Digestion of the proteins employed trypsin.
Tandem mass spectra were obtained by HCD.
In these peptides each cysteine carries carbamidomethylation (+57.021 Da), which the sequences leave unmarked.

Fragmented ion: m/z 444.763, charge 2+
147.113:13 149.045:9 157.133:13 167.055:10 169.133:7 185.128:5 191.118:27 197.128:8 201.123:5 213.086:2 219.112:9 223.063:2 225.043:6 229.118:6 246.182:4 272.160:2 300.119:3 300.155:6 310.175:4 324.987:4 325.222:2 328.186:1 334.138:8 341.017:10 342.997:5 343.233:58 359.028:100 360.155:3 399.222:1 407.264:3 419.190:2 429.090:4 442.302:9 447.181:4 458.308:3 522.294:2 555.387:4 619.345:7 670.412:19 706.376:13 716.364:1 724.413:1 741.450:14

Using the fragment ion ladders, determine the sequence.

Precursor record: m/z 444.763 | charge 2+ | neutral mass 887.511 Da.

y ladder from the C-terminus, baseline water + proton = 19.018:
y1 147.113: +128.095 = K
y2 246.182: +99.069 = V
y3 343.233: +97.051 = P
y4 442.302: +99.069 = V
y5 555.387: +113.085 = L/I
y6 670.412: +115.025 = D
y7 741.450: +71.038 = A
Interval from the last y ion to the full peptide (MH+): 147.07 = F

b ions read from the N-terminal end; the starting point is a proton (1.007):
b2 219.112: +218.105 = perhaps A + F (order unknown)
b3 334.138: +115.026 = D

So the match is FADIVPVK, and its mass works out to 887.512 Da. Telling L from I takes more than these masses.

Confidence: 0.99
Peak annotations: y3 = 343.233 | a2 = 191.118 | y6 = 670.412 | y7 = 741.450 | y1 = 147.113 | b2 = 219.112 | y4 = 442.302 | b3 = 334.138 | internal ADI = 300.155 | y2 = 246.182 | y5 = 555.387 | y3-H2O = 325.222 | internal ADIV = 399.222 | internal DIV = 328.186